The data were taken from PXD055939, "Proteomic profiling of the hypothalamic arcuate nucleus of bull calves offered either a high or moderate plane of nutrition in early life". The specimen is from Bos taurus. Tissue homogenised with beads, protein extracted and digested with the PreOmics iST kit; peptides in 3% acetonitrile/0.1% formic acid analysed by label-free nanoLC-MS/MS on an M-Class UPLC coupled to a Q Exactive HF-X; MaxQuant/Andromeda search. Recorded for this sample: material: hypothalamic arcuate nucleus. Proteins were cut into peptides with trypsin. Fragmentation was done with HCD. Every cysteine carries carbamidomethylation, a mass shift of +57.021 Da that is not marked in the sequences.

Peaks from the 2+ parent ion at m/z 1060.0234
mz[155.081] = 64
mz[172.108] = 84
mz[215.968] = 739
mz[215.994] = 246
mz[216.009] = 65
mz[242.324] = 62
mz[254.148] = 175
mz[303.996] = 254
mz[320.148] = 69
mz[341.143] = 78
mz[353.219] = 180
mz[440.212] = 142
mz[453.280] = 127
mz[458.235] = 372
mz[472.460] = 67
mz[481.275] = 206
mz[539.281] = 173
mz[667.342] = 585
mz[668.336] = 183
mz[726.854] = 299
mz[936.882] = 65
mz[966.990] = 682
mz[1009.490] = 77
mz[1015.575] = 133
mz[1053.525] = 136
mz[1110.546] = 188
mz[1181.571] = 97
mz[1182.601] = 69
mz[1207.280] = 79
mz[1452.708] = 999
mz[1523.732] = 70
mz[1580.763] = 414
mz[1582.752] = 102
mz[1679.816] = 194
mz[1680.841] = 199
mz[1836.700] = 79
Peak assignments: y4+ (458.235), y11+ (1053.525), y12+ (1110.546), y13+ (1181.571), y16+ (1452.708), y16++ (726.854), y17+ (1523.732), y18+ (1580.763), y19+ (1679.816), y22++ (966.990), b4+ (341.143), b5+ (440.212), b6+ (539.281), b8+ (667.342), b12+ (1009.490), internal PG (155.081), internal PGV (254.148), internal PGVV (353.219), internal PGVVGA (481.275)
Leading candidate: GEPGVVGAP[+15.9949]GTAGPSGPSGLPGER
P(correct): 40%
Also possible: none close
Observed mass: 2118.032 Da